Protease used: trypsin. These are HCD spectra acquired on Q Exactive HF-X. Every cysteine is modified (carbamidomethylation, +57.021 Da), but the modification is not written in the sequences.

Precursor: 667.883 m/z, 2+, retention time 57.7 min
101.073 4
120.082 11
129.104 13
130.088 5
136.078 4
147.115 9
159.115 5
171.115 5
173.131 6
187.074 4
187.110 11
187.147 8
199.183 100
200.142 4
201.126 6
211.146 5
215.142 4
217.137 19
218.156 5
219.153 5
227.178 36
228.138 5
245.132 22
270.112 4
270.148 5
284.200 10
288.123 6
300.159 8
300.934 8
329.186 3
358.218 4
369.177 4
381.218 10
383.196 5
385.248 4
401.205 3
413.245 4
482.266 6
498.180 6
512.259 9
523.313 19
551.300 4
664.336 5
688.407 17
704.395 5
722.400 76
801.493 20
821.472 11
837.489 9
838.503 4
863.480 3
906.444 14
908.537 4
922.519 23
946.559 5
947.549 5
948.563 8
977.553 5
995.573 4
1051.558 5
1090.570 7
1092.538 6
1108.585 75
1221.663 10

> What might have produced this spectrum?
ILGETVPLMSFK (confident, 99%)

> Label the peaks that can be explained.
{"147.115": "y1", "381.218": "y3", "512.259": "y4", "722.400": "y6", "821.472": "y7", "922.519": "y8", "1051.558": "y9", "1108.585": "y10", "1221.663": "y11", "227.178": "b2", "284.200": "b3", "413.245": "b4", "129.104": "y1-H2O", "130.088": "y1-NH3", "704.395": "y6-H2O", "1090.570": "y10-H2O", "199.183": "a2", "385.248": "a4", "171.115": "int. LG", "173.131": "int. TV-CO", "187.074": "int. GE", "201.126": "int. TV", "211.146": "int. PL", "270.112": "int. GET-H2O", "288.123": "int. GET", "300.159": "int. LGE", "401.205": "int. LGET", "120.082": "immonium F"}

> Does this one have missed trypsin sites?
No site was missed.

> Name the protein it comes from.
Septum site-determining protein MinD (minD, A0AAW9JUJ1, Carnobacterium maltaromaticum), residues 238 to 249.

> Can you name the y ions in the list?
y1, y3, y4, y6, y7, y8, y9, y10 and y11.